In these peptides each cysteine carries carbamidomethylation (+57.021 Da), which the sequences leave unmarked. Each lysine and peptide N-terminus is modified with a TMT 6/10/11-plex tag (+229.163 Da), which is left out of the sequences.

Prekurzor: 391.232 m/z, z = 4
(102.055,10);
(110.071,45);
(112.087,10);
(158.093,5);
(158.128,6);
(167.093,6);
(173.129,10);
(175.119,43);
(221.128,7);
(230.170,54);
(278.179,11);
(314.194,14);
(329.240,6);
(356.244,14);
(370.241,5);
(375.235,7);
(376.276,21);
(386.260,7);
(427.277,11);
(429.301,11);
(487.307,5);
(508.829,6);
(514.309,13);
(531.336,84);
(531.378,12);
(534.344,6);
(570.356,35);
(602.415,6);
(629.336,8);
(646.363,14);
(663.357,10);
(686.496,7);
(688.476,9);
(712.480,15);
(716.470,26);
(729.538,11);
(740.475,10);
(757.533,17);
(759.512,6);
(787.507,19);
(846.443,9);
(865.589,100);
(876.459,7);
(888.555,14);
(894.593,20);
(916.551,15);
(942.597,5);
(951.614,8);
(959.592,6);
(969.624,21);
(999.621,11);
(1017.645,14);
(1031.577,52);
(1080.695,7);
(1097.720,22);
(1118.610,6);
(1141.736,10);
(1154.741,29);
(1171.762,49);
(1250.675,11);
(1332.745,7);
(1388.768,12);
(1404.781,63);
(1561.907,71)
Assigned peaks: 102.055 -> imm. E, 112.087 -> imm. R-NH3, 158.093 -> y1-NH3, 175.119 -> y1, 230.170 -> cleaved tag, 314.194 -> y2-NH3, 427.277 -> y3-NH3, 514.309 -> y4-NH3, 531.336 -> y4, 629.336 -> y5-NH3, 646.363 -> y5, 688.476 -> a2, 716.470 -> b2, 759.512 -> a3, 787.507 -> b3, 846.443 -> y7, 888.555 -> a4, 916.551 -> b4, 1031.577 -> b5, 1118.610 -> b6, 1561.907 -> parent
Proposed peptide: KEAEDSLRR, 0.99
Modified residues: only the fixed ones
Theoretical neutral mass: 1560.8989 Da
Bonds covered: 6 of 8
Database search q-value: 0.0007
From protein: Asparagine--tRNA ligase, cytoplasmic (NARS1, O43776)
Protein positions: 83-91
Species: Homo sapiens
Stretches of unproven order: K1-E2, L7-R8

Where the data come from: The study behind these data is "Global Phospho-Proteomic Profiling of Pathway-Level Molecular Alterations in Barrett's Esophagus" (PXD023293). This sample is of Homo sapiens origin. Cleavage enzyme: trypsin. The measurements were made on Q Exactive HF-X. Fragments with a clear isotope pattern were recalculated as singly charged ions.